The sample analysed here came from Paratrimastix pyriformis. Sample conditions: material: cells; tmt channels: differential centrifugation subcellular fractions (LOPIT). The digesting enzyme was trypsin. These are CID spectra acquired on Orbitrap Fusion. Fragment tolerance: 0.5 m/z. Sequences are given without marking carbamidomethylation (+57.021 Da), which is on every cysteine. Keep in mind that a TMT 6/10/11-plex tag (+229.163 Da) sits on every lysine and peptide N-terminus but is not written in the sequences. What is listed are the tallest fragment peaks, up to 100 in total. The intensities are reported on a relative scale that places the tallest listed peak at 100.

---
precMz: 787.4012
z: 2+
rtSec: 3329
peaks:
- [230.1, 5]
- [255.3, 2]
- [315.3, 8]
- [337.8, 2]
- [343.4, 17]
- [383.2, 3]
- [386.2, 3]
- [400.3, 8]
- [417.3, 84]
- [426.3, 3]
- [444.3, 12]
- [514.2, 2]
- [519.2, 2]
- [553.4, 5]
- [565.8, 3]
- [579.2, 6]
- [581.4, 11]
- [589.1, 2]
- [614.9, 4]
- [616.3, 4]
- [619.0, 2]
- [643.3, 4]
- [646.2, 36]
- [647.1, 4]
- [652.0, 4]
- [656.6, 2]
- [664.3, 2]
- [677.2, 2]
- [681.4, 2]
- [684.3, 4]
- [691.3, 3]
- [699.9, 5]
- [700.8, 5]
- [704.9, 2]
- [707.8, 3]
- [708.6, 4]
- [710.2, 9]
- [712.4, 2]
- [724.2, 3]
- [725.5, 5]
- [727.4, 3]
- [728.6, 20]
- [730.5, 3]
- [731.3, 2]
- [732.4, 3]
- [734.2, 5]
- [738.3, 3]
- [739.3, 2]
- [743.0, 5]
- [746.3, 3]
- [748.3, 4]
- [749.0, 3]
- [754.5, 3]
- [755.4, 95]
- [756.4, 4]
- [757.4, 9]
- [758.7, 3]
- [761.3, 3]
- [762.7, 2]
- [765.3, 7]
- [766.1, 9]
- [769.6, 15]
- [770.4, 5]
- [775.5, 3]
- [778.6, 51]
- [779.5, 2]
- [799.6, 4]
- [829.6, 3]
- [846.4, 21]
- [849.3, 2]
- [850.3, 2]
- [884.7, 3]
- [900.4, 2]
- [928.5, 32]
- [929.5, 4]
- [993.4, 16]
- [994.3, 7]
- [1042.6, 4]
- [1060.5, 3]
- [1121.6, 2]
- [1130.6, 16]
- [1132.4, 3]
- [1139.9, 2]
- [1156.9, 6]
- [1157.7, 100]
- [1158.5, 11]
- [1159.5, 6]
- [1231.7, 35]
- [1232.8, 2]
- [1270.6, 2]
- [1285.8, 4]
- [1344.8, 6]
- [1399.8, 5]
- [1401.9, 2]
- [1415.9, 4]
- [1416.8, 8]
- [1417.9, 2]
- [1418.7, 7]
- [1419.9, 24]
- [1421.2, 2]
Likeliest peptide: LTHFAEGGDAGNR
Certainty: 99%
Mods: only the fixed ones
Molecular formula: C64[13C]4H105N20[15N]O22
Theoretical neutral mass: 1572.7848 Da
Error: +2.0 ppm
Share of listed intensity explained: 60%
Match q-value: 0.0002
Protein match: Multisubstrate pseudouridine synthase 7 (PAPYR_1242, A0ABQ8USG0)
Residues: 861-873
Organism: Paratrimastix pyriformis
Measured neutral mass: 1572.788 Da
Order not shown by the fragments: A10-G11
Ion assignments:
315.3 → a1
343.4 → b1
400.3 → y4-NH3
417.3 → y4
426.3 → b2-H2O
444.3 → b2
514.2 → y5-H2O
553.4 → a3
581.4 → b3
646.2 → y7
647.1 → y7 M+1
710.2 → b4-H2O
728.6 → b4
757.4 → y8-H2O
775.5 → y8
778.6 → p-H2O^2
799.6 → b5
846.4 → y9
928.5 → b6
929.5 → b6 M+1
993.4 → y10
994.3 → y10 M+1
1042.6 → b8
1130.6 → y11
1157.7 → b9
1158.5 → b9 M+1
1231.7 → y12
1232.8 → y12 M+1
1285.8 → b11
1399.8 → b12